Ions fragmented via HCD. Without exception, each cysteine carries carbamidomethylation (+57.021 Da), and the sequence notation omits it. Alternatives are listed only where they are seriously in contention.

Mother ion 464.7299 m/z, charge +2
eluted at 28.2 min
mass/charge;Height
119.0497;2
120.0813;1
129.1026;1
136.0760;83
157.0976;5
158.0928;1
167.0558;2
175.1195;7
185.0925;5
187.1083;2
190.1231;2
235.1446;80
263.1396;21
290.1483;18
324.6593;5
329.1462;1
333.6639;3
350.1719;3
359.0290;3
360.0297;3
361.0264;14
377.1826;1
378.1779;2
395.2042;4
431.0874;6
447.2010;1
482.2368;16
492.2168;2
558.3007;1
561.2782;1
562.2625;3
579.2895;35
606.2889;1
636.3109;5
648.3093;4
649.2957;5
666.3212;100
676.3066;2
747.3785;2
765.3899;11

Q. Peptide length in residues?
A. A total of 8 residues.

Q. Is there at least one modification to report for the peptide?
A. No modifications to list.

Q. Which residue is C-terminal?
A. R, arginine.

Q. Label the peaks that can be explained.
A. [(175.1195, "y1 +R"), (395.2042, "y3 +GY"), (482.2368, "y4 +S"), (579.2895, "y5 +P"), (290.1483, "y5^2+"), (666.3212, "y6 +S"), (333.6639, "y6^2+"), (765.3899, "y7 +V"), (263.1396, "b2 +YV"), (350.1719, "b3 +S"), (158.0928, "y1-17"), (378.1779, "y3-17"), (561.2782, "y5-18"), (562.2625, "y5-17"), (648.3093, "y6-18"), (649.2957, "y6-17"), (324.6593, "y6-18^2+"), (747.3785, "y7-18"), (235.1446, "a2"), (157.0976, "internal SP-28"), (185.0925, "internal SP"), (187.1083, "internal VS"), (329.1462, "internal SPSG"), (136.0760, "imm Y")]

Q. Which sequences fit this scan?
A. YVSPSGYR (0.99)

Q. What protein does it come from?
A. Rab GTPase-binding effector protein 1 (RABEP1, Q15276), residues 501 to 508.

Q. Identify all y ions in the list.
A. y1, y3, y4, y5, y6 and y7.